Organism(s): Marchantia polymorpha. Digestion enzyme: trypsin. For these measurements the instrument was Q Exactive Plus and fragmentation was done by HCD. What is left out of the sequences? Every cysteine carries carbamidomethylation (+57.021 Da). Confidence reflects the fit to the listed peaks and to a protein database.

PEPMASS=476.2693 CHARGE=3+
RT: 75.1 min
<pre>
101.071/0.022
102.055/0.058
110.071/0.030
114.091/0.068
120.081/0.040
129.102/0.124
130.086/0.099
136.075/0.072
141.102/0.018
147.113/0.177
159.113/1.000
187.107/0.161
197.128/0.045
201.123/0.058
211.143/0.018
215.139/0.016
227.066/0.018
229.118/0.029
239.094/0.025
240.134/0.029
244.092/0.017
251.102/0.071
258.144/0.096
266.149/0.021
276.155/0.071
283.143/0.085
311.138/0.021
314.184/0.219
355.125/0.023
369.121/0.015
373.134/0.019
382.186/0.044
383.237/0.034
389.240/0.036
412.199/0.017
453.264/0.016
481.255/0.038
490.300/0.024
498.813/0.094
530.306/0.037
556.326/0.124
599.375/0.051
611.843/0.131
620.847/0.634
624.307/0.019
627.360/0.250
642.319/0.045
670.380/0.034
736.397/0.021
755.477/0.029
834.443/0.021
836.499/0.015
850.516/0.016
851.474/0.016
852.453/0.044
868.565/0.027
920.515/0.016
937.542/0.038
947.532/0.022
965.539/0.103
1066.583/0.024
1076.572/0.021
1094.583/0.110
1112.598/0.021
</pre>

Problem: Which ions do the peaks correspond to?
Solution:
  159.113 a2
  620.847 y10++
  147.113 y1
  187.107 b2
  611.843 y10-H2O++
  129.102 y1-H2O
  556.326 y9++
  130.086 y1-NH3
  258.144 y2-H2O
  498.813 y8++
  276.155 y2
  201.123 int VE-CO
  102.055 imm. E
  599.375 y5
  389.240 y3
  670.380 y11++
  229.118 int VE
  755.477 y6
  868.565 y7
  490.300 y8-NH3++
  355.125 int EDQ-H2O
  101.071 imm. Q
  373.134 int EDQ
  211.143 int PL
  244.092 int DQ

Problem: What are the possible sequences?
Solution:
1. SVEDQLRPLLEK (confidence 99%)

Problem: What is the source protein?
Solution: Calcineurin-like phosphoesterase domain-containing protein (AXG93_2446s1200, A0A176W6T2), residues 221 to 232; it is shared, with other genes numbering 1.